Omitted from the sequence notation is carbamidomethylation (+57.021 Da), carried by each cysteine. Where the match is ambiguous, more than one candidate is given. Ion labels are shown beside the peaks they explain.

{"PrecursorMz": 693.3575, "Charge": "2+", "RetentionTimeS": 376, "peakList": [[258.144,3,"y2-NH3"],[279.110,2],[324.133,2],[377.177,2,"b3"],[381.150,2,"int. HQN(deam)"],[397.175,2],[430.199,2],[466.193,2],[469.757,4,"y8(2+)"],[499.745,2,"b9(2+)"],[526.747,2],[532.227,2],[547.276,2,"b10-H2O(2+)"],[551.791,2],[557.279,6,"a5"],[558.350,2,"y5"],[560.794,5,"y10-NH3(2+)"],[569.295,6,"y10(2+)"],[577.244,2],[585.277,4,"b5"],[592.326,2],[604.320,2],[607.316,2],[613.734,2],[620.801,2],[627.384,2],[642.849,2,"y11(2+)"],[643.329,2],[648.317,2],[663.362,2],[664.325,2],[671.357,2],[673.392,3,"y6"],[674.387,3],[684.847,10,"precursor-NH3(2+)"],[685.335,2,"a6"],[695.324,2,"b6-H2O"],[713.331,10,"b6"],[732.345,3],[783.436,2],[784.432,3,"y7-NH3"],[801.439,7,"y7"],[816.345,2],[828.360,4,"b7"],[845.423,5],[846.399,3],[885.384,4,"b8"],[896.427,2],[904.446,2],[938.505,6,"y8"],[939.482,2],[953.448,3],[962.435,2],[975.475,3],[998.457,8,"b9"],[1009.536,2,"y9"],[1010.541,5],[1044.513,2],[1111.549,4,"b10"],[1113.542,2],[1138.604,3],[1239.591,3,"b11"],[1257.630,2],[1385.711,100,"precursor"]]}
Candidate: TFQAHQN(deam)GLLQK, confident
Modified residues: deamidation on N7; Molecular formula: C61H96N18O19; Intensity explained: 72%; Backbone bonds with an ion: 11 of 11; Organism: Mus musculus; Residues whose order the peaks leave open: none

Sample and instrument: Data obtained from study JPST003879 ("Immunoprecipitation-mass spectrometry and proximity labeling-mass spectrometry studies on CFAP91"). Material from Mus musculus was analysed. Sample conditions: method: nanoLC-MS/MS, timsTOF Pro. Proteins were cut into peptides with trypsin.